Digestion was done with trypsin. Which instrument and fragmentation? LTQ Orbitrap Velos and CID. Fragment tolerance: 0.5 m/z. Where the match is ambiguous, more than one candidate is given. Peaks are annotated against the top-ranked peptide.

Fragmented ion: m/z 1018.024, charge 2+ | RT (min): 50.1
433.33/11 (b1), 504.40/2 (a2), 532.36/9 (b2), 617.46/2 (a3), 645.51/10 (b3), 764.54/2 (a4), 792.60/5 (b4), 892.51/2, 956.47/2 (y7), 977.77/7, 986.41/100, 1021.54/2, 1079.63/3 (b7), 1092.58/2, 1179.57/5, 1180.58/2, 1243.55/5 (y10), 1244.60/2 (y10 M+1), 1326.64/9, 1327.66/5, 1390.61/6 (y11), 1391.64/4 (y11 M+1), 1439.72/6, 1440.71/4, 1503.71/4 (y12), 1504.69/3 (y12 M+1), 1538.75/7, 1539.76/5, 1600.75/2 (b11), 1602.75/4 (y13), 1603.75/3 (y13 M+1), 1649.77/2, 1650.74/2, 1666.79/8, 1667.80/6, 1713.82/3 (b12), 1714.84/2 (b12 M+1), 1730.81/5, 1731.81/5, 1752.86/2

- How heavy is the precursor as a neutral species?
  Computed: 2034.033 Da. Method: (m/z − 1.00728) × 2.

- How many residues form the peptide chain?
  It has 14 residues.

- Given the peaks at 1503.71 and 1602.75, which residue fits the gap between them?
  The residue mass of valine (V) is 99.07, which matches the gap of 99.04.

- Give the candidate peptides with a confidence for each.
  [+304.2054]-QVIFSAEQTYELM[+15.9949]R
Confidence: very strong, 99%

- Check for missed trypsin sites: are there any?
  No site was missed.

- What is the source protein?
  Nuclear pore complex protein Nup85 (Nup85, Q4QQS8, Rattus norvegicus), residues 589 to 602; it is shared, with other genes numbering 1.